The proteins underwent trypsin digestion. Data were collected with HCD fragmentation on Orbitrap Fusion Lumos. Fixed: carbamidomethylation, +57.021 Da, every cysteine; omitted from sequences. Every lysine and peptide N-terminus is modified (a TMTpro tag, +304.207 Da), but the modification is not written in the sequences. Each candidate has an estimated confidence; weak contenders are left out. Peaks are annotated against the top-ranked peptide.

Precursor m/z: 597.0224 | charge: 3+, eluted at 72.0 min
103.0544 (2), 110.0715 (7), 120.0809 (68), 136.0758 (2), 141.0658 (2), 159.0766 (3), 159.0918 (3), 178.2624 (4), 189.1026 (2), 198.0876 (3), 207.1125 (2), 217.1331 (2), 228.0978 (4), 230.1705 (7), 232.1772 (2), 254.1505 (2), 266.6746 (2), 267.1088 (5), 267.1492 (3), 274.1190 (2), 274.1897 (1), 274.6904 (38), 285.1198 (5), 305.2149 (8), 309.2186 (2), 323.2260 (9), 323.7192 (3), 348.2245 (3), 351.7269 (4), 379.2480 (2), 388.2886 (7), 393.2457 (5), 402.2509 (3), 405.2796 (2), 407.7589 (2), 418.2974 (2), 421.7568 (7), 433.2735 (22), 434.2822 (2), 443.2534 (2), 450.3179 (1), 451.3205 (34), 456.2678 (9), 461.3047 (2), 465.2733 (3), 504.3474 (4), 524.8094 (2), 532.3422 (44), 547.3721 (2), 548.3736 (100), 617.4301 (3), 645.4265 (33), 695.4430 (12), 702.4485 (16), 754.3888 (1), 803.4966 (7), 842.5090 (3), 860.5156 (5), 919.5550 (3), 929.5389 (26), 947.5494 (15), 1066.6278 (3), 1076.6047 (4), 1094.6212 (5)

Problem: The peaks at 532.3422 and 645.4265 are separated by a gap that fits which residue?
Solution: The residue matching the gap of 113.0843 is leucine or isoleucine (L/I), residue mass 113.0841.

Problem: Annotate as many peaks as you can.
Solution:
* 451.3205 = y1 +K
* 548.3736 = y2 +P
* 274.6904 = y2 2+
* 695.4430 = y3 +F
* 348.2245 = y3 2+
* 842.5090 = y4 +F
* 421.7568 = y4 2+
* 929.5389 = y5 +S
* 465.2733 = y5 2+
* 433.2735 = b1 +Q
* 532.3422 = b2 +V
* 645.4265 = b3 +I
* 702.4485 = b4 +G
* 803.4966 = b5 +T
* 860.5156 = b6 +G
* 947.5494 = b7 +S
* 1094.6212 = b8 +F
* 456.2678 = y5-H2O 2+
* 1076.6047 = b8-H2O
* 405.2796 = a1
* 504.3474 = a2
* 617.4301 = a3
* 919.5550 = a7
* 1066.6278 = a8
* 141.0658 = GT-H2O internal
* 159.0766 = GT internal
* 120.0809 = imm(F)
* 305.2149 = cleaved tag

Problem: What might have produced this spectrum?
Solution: QVIGTGSFFPK (secure)